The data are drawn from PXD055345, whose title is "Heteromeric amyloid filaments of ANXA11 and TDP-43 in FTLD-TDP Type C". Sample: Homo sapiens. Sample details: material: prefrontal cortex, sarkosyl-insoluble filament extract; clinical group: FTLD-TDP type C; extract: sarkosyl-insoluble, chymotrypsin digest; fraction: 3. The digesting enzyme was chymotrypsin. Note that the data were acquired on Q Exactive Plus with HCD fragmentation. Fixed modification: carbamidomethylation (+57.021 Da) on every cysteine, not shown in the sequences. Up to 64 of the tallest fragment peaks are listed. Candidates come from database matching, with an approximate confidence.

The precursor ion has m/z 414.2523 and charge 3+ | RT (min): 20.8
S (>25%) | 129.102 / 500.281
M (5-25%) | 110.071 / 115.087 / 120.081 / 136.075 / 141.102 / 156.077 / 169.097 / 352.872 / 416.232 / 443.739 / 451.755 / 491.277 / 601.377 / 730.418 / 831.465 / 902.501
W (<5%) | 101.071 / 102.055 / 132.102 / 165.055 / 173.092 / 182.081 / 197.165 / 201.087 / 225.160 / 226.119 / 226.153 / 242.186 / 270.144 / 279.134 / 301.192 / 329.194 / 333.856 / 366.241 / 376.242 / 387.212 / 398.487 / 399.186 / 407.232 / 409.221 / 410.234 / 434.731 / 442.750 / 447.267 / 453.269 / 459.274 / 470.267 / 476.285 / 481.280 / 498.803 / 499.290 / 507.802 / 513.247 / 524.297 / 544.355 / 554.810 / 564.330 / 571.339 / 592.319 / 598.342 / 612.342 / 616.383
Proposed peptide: LKPATEGKQRL, 99%
Formula: C54H97N17O16
Calculated monoisotopic mass: 1239.7299 Da
Precursor error: +4.1 ppm
Explained intensity: 35%
Bond coverage: 8 of 10
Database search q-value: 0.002
Order not shown by the fragments: K8-R10
Fragment assignments:
500.28	y9(2+)
831.47	y7
601.38	y5
491.28	y9-H2O(2+)
902.50	y8
451.76	y8(2+)
730.42	y6
416.23	y7(2+)
242.19	b2
333.86	y9(3+)
301.19	y5(2+)
270.14	int PAT
564.33	y10(2+)
101.07	Q immonium
102.06	E immonium
407.23	y7-H2O(2+)
132.10	y1
442.75	y8-H2O(2+)
225.16	b2-NH3
544.36	y4
399.19	int PATE